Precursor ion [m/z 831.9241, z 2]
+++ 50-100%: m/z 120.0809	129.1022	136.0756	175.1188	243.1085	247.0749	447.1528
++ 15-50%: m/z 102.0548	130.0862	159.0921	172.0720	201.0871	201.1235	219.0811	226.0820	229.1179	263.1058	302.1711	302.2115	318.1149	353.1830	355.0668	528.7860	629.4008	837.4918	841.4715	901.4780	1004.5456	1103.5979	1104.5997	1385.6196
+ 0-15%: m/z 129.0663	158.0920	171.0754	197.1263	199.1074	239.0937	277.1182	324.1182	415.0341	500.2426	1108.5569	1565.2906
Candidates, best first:
1. DMAEIVYPDIVELR, probability 0.99
Elemental formula: C74H119N17O24S
Calculated mass: 1661.8335 Da
Precursor error: +0.1 ppm
Intensity explained: 33%
Taxon: Phaeodactylum tricornutum
Neutral mass: 1661.834 Da
Peak identities: imm E (102.0548), imm Y (136.0756), y1-NH3 (158.0920), y1 (175.1188), a2 (219.0811), b2 (247.0749), b3 (318.1149), b4 (447.1528), y5 (629.4008), y7 (841.4715), y8 (1004.5456), y9 (1103.5979)

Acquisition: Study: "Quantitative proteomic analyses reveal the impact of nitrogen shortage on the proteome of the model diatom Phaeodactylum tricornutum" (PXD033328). Source species: Phaeodactylum tricornutum. The sample: strain: Pt1 CCMP2561; material: cells; time: 7 days. The enzyme used for digestion was trypsin. For these measurements the instrument was Q Exactive HF and fragmentation was done by HCD.